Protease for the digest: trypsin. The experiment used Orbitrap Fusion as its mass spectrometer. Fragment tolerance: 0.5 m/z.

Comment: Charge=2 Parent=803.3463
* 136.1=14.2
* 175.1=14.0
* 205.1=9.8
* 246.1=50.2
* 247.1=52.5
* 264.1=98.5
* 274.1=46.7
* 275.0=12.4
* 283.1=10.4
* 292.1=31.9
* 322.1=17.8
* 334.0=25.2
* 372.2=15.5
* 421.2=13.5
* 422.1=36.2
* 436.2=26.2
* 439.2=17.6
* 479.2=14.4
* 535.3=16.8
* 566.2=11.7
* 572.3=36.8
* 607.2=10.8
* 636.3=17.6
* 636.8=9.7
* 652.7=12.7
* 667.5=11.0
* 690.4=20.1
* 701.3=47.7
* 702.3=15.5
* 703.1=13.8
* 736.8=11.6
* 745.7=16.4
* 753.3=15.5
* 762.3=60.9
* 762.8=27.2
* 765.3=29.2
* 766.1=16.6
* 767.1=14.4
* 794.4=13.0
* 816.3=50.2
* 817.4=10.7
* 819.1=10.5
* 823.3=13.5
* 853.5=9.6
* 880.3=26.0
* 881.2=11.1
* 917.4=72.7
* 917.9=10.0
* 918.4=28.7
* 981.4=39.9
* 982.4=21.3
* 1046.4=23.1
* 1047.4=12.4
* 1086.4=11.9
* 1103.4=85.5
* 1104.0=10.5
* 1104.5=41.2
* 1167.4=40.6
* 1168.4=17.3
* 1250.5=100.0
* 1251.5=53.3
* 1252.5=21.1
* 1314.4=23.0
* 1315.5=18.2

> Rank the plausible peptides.
* QYFGETDETVNM[+15.9949]R | 99%

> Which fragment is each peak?
ion	m/z
a(2)	264.1
b(2)-H2O	274.1
y(10)	1167.4
y(8)	981.4
b(3)-NH3	422.1
b(2)	292.1
y(6)	765.3
y(3)	436.2
y(7)	880.3
y(11)	1314.4
y(8) 13C	982.4
y(11) 13C	1315.5
y(2)	322.1
b(3)	439.2
y(5)	636.3
y(10) 13C	1168.4
y(4)	535.3
y(6) 13C	766.1
b(4)-NH3	479.2
imm Y	136.1
y(1)	175.1
b(3)-H2O	421.2
b(7)-H2O	823.3
precursor-H2O^2	794.4
y(7) 13C	881.2
b(5)-H2O	607.2